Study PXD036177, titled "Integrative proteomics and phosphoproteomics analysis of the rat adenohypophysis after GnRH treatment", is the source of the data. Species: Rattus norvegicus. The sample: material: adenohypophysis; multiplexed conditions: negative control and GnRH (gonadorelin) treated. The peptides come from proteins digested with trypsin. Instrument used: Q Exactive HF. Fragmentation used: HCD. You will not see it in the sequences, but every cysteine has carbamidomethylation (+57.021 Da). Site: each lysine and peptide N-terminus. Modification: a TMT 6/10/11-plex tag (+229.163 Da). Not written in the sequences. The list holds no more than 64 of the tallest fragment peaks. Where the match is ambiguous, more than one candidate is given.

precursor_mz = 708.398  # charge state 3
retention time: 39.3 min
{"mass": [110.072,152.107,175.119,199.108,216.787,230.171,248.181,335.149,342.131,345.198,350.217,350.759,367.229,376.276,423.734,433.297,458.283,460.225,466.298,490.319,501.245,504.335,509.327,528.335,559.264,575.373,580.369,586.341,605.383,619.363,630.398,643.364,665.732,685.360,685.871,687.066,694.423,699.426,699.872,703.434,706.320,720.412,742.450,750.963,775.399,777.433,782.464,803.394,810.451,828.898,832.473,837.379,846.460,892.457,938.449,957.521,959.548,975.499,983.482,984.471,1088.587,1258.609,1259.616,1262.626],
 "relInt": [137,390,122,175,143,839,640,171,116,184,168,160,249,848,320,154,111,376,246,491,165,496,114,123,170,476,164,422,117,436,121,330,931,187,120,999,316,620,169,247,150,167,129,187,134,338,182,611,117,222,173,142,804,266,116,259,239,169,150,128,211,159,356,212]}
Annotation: 175.119 y1, 230.171 intact tag, 350.759 b2++, 509.327 b5++, 559.264 y5-CH4SO, 630.398 b7++, 687.066 prec-CH4SO+++, 694.423 b8++, 742.450 b9-NH3++, 750.963 b9++, 1262.626 y11-CH4SO
Peptide call: LKPGYLEQLPGM(ox)M(ox)R, probability 65% or DQYKLMANQLRER, probability 5%
Observed mass: 2122.172 Da
Probably mixed in: DDFTEFGK, 2+, precursor 708.88. Ions: 376.276 y1, 433.297 y2, 460.225 b2, 580.369 y3, 810.451 y5, 837.379 b5, 957.521 y6